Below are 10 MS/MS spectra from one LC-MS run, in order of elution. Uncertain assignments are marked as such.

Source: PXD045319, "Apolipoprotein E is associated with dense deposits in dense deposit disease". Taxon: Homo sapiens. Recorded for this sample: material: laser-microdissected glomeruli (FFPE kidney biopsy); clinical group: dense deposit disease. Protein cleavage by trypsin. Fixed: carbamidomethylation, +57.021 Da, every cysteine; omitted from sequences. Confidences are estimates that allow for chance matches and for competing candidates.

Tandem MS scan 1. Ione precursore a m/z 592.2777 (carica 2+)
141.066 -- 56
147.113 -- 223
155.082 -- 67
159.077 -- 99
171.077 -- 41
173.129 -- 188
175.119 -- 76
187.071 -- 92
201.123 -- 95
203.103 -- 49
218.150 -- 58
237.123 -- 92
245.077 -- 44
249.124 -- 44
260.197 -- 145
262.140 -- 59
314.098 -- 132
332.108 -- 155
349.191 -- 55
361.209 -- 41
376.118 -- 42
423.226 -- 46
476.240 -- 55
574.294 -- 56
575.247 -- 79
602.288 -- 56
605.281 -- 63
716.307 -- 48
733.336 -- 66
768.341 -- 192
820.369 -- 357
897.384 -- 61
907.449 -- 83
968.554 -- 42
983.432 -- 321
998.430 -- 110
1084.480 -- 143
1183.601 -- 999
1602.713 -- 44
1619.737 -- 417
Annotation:
- 147.113: y1
- 262.140: y2
- 361.209: y3
- 476.240: y4
- 605.281: y5
- 733.336: y6
- 820.369: y7
- 983.432: y8
- 1084.480: y9
- 201.123: b2
- 716.307: y6-NH3
- 173.129: a2
Peptide call: VTYSQEDVDK, confident, 99%
Probable co-eluting peptide: GETESEEFEK, charge 2, m/z 592.75; its peaks: b2 187.071, y3 423.226, y6 768.341, y7 897.384, y8 998.430

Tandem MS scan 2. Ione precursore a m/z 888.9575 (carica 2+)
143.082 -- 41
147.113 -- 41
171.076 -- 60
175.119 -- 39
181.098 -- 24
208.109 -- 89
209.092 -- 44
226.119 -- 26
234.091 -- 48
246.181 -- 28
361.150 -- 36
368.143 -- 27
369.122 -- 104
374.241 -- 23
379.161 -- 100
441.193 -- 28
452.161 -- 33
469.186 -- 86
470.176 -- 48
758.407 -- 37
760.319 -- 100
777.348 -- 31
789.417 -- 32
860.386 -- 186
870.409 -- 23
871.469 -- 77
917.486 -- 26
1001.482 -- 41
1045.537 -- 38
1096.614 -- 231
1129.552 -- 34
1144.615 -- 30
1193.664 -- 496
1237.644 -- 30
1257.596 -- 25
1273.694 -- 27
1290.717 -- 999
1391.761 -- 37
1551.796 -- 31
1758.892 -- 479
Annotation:
- 147.113: y1
- 246.181: y2
- 374.241: y3
- 1096.614: y9
- 1193.664: y10
- 1290.717: y11
- 1391.761: y12
- 1551.796: y13
- 226.119: b2
- 1273.694: y11-NH3
- 208.109: b2-H2O
- 209.092: b2-NH3
- 368.143: b3-H2O
- 369.122: b3-NH3
- 469.186: b4-H2O
- 470.176: b4-NH3
- 1001.482: b9-H2O
- 1129.552: b10-H2O
- 1257.596: b11-H2O
Peptide call: QPCTPPPQLQQQQVK, confident, 99%

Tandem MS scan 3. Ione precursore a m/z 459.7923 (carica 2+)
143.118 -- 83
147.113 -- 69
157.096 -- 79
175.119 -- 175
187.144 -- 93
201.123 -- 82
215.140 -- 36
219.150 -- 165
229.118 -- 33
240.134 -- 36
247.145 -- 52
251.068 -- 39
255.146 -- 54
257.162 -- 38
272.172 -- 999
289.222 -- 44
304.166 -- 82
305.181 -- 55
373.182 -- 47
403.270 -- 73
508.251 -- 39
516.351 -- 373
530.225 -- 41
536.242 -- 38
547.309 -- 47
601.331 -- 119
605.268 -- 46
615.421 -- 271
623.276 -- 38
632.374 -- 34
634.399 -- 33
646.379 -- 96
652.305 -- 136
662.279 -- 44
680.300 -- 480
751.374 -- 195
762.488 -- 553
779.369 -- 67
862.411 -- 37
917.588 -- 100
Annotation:
- 175.119: y1
- 304.166: y2
- 615.421: b5
Peptide call: KLLLFER, leaning, 80% / another sequence or form, doubtful, 20%
Probable co-eluting peptide: RESYSGVTLDPR, charge 3, m/z 460.57; its peaks: y2 272.172, b3 373.182, b4 536.242, y5 601.331, b5 623.276, b6 680.300, b7 779.369

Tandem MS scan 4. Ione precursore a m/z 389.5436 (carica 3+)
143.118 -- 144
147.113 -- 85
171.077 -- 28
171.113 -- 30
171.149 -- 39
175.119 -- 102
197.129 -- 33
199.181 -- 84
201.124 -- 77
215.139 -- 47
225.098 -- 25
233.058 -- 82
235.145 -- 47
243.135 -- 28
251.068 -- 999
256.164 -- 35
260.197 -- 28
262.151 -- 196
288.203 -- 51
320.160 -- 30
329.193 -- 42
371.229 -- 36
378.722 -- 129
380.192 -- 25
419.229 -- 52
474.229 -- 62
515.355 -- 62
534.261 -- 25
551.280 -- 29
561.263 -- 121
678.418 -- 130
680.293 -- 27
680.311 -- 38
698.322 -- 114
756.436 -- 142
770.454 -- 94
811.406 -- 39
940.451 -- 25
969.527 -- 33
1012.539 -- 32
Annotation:
- 175.119: y1
- 262.151: y2
- 474.229: y4
- 561.263: y5
- 698.322: y6
- 811.406: y7
- 940.451: y8
- 680.311: y6-H2O
- 199.181: a2
- 380.192: int(ELH)
Peptide call: LIELHSPDSR, confident, 99%

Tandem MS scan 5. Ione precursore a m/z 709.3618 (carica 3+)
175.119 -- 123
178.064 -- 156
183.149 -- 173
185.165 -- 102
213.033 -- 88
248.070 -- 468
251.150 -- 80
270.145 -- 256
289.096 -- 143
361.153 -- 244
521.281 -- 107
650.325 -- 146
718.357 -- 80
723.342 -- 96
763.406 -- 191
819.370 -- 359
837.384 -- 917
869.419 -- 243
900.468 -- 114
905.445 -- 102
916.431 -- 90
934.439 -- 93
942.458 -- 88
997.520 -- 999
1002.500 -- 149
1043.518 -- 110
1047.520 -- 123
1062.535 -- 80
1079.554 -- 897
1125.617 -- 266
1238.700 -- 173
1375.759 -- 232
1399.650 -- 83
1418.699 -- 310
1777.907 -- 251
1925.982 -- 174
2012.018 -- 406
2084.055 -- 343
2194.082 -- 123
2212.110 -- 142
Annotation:
- 869.419: y7
- 1079.554: y9
- 1925.982: y17
- 723.342: b7
- 837.384: b8
- 934.439: b9
- 1047.520: b10
- 1062.535: y9-NH3
- 819.370: b8-H2O
- 916.431: b9-H2O
- 718.357: int(PIYCAL)
Peptide call: EALSHGQNPLPIYCALNTK, fairly confident, 90%
Probable co-eluting peptide: SCLVCQASFCELHLKPHLEGAAFR, charge 4, m/z 708.35; its peaks: y1 175.119, b2 248.070, b3 361.153, y5 521.281, y6 650.325, y7 763.406, y8 900.468, y9 997.520, y10 1125.617, y11 1238.700, y12 1375.759, y15 1777.907, y17 2012.018

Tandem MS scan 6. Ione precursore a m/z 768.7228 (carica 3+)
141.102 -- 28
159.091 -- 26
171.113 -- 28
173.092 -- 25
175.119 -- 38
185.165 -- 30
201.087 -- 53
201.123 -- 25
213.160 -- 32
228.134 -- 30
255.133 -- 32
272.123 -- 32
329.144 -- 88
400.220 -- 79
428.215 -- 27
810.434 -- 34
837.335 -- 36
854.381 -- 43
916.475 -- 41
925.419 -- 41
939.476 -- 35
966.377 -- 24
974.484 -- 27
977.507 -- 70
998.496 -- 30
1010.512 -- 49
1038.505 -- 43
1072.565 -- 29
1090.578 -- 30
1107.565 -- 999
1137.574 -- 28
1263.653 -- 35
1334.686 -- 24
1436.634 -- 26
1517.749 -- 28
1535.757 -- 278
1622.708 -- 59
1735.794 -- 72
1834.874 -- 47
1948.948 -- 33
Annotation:
- 837.335: y7
- 966.377: y8
- 1436.634: y12
- 1622.708: y13
- 1735.794: y14
- 1834.874: y15
- 974.484: y16 2+
- 171.113: b2
- 159.091: imm W
Peptide call: LGSVLVLWDINKEGNEETCK, fairly confident, 90%

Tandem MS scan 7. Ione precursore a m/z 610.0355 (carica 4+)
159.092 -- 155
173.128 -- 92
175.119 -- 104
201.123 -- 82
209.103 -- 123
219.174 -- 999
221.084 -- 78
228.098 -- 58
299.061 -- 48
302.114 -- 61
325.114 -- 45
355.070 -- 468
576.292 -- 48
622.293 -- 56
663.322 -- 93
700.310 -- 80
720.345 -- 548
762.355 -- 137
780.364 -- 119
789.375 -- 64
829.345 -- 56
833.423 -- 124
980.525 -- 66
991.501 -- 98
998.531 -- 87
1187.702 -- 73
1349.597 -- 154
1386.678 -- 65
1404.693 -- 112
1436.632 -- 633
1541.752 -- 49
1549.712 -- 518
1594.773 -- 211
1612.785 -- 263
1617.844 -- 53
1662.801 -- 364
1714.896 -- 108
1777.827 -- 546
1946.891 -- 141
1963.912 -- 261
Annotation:
- 175.119: y1
- 1349.597: y10
- 1436.632: y11
- 1549.712: y12
- 1662.801: y13
- 1777.827: y14
- 1963.912: y15
- 1946.891: y15-NH3
- 159.092: imm W
Peptide call: DGTSLWDLLSSCHFTEEQRR, fairly confident, 90%

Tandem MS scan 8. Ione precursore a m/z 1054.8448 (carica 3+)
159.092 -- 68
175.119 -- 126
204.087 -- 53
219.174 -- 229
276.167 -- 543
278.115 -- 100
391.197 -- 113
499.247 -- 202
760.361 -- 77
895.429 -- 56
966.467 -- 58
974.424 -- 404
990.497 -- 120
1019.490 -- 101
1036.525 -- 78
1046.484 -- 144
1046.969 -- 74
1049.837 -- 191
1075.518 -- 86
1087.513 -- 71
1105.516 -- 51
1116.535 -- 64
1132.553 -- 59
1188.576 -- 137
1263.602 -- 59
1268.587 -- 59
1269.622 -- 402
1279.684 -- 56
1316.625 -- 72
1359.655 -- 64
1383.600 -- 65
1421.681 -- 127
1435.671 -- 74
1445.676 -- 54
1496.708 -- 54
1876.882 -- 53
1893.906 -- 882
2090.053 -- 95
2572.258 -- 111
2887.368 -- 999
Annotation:
- 175.119: y1
- 276.167: y2
- 391.197: y3
- 1019.490: y8
- 1132.553: y9
- 1269.622: y10
- 1421.681: b11
- 1893.906: b15
- 2572.258: b20
- 2887.368: b23
- 1876.882: b15-NH3
- 1435.671: b23-NH3 2+
- 159.092: imm W
Peptide call: RCEQVQPGYFRPFLDHLIWEAEDTR, fairly confident, 90%

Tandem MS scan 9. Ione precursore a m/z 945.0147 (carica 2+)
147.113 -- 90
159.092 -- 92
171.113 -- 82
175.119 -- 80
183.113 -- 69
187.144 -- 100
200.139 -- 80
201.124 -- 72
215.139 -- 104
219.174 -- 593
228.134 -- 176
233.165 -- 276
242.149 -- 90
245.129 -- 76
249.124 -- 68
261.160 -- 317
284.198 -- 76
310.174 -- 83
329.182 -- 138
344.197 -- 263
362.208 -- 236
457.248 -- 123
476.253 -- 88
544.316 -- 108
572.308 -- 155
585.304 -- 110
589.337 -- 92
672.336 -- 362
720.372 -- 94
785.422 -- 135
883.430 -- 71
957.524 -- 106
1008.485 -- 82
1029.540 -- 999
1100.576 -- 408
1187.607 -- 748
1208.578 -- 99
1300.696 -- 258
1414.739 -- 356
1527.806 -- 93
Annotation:
- 147.113: y1
- 310.174: y2
- 457.248: y3
- 585.304: y4
- 672.336: y5
- 785.422: y6
- 1029.540: y8
- 1100.576: y9
- 1187.607: y10
- 1300.696: y11
- 1414.739: y12
- 1527.806: y13
- 261.160: b2
- 362.208: b3
- 589.337: b5
- 344.197: b3-H2O
- 572.308: b5-NH3
- 233.165: a2
- 183.113: int(LS-H2O)
- 187.144: int(TL-CO)
- 200.139: int(LN-CO)
- 201.124: int(LS)
- 215.139: int(TL)
- 228.134: int(LN)
- 245.129: int(PF)
- 249.124: int(FT)
- 329.182: int(TLN)
- 476.253: int(FTLN)
- 720.372: int(PFISQF)
Peptide call: IFTLNLSAPFISQFYK, confident, 99%

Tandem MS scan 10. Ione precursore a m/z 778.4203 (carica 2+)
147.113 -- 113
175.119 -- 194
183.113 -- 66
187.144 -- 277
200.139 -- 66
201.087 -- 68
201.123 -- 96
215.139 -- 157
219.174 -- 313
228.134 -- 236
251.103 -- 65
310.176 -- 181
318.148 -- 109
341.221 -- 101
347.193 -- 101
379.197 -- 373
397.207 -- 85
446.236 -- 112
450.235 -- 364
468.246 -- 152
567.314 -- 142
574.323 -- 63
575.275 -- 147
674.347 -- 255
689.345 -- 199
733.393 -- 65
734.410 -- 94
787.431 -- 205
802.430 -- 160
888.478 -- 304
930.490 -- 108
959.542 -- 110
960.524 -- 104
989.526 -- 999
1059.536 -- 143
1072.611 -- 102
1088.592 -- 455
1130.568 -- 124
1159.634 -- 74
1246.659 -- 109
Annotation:
- 175.119: y1
- 446.236: y4
- 575.275: y5
- 674.347: y6
- 787.431: y7
- 888.478: y8
- 989.526: y9
- 1088.592: y10
- 1159.634: y11
- 1246.659: y12
- 310.176: b3
- 397.207: b4
- 468.246: b5
- 567.314: b6
- 379.197: b4-H2O
- 450.235: b5-H2O
- 183.113: a2
- 187.144: int(TL-CO)
- 201.087: int(EA)
- 201.123: int(VT)
- 215.139: int(TL)
Peptide call: [-17.0265]-QVVSAVTTLVEAAER, confident, 99%